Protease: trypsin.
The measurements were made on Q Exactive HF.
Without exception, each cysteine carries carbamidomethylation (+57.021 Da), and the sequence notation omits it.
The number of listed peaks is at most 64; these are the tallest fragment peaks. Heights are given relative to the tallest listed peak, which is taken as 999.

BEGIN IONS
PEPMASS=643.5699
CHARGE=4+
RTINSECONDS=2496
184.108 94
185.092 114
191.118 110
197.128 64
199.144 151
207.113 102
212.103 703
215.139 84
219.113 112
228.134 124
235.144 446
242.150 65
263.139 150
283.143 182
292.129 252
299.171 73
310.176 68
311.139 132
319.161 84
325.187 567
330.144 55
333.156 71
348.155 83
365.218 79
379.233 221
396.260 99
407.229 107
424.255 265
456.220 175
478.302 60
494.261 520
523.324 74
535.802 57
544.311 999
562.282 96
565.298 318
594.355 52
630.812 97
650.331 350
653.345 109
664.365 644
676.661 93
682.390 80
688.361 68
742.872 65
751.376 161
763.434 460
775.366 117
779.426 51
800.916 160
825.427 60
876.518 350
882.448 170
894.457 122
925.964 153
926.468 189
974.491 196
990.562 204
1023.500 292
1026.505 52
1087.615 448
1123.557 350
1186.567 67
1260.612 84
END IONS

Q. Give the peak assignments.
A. y_3 +GDK at 319.161; y_4 +H at 456.220; y_9 at 1026.505; y_10 +P at 1123.557; y_10^2 at 562.282; y_11 +H at 1260.612; y_11^2 at 630.812; y_13^2 +QI at 751.376; y_14^2 +V at 800.916; y_15^2 +Y at 882.448; y_16^2 +S at 925.964; y_17^2 +P at 974.491; b_3 +GAY at 292.129; y_13-17^2 at 742.872; y_16^2 iso1 at 926.468

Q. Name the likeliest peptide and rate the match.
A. GAYFANPSYVQIHPTCIPVHGDK [0.99]

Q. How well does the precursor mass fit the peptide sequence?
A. Calc. m/z 643.5667, error +5.0 ppm.

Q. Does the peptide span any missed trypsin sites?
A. Missed sites: 0.

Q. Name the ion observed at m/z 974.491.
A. The signal at m/z 974.491 is annotated y_17^2: the last 17 residues (PSYVQIHPTCIPVHGDK), charge 2+.

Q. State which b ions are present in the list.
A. b3.